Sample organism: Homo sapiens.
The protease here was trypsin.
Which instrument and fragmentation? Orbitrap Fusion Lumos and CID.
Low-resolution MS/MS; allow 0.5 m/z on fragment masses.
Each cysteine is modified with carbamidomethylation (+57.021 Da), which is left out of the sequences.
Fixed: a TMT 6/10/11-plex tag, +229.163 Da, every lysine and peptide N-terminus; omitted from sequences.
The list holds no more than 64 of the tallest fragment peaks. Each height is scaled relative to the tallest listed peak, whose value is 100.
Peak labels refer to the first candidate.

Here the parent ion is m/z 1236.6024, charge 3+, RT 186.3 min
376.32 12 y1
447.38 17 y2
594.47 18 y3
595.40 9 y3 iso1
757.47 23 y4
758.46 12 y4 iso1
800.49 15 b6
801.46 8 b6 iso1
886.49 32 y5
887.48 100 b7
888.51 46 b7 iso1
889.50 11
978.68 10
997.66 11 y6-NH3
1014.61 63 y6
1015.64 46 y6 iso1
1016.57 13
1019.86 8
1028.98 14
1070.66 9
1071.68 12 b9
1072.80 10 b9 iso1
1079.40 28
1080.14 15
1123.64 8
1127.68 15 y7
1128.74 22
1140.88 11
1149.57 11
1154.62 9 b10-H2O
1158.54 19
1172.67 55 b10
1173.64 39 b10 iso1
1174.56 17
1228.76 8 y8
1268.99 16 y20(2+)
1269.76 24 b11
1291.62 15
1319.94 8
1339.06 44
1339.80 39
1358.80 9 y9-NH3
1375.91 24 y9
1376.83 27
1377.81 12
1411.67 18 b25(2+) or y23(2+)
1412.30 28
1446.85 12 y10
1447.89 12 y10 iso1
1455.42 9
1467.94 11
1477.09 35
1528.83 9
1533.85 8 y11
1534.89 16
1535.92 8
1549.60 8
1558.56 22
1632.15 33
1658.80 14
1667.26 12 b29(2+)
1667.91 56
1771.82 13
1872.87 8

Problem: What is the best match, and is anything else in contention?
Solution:
1. TPEGDASPSTPEENETTTTSAFTIQEYFAK	99%

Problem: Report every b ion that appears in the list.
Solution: b6, b7, b9, b10, b11 and b29.

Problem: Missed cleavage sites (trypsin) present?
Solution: No site was missed.

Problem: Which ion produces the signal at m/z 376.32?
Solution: m/z 376.32: y1, the last residue (K), charge 1+.

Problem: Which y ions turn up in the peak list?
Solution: y1, y2, y3, y4, y5, y6, y7, y8, y9, y10, y11 and y20.